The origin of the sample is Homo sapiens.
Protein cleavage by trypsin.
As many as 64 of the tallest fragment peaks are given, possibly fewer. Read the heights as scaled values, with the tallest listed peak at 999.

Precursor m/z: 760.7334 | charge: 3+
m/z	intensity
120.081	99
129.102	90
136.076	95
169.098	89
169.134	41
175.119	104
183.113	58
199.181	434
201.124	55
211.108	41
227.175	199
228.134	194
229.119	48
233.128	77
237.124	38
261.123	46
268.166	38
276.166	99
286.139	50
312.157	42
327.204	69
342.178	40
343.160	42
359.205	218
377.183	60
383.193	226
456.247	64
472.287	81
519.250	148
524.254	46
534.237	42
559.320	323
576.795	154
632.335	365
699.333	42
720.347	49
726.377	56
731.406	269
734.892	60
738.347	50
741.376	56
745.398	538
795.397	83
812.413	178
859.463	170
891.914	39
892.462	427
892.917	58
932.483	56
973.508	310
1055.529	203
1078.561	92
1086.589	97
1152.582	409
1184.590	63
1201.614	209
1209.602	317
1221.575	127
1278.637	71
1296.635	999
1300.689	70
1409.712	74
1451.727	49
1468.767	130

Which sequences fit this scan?
LNVEVDAAPAVDLNQVLNETR, probability 99%

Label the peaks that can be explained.
175.119 -> y1, 211.108 -> b2-NH3, 228.134 -> b2, 268.166 -> int(PAV), 276.166 -> y2, 286.139 -> int(VDA), 327.204 -> b3, 342.178 -> int(NQV), 343.160 -> int(NVE), 383.193 -> int(PAVD), 456.247 -> b4, 519.250 -> y4, 632.335 -> y5, 726.377 -> y13-NH3(2+), 731.406 -> y6, 734.892 -> y13(2+), 741.376 -> b7, 795.397 -> b8-NH3, 812.413 -> b8, 859.463 -> y7, 973.508 -> y8, 1086.589 -> y9, 1184.590 -> y10-NH3, 1201.614 -> y10, 1300.689 -> y11, 1451.727 -> y13-NH3, 1468.767 -> y13

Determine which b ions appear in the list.
b2, b3, b4, b7 and b8.

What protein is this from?
Keratin, type I cuticular Ha3-II (KRT33B, Q14525), residues 209 to 229.

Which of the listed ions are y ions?
y1, y2, y4, y5, y6, y7, y8, y9, y10, y11 and y13.

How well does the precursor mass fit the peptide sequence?
We calculate m/z 760.7325, so the error is +1.2 ppm.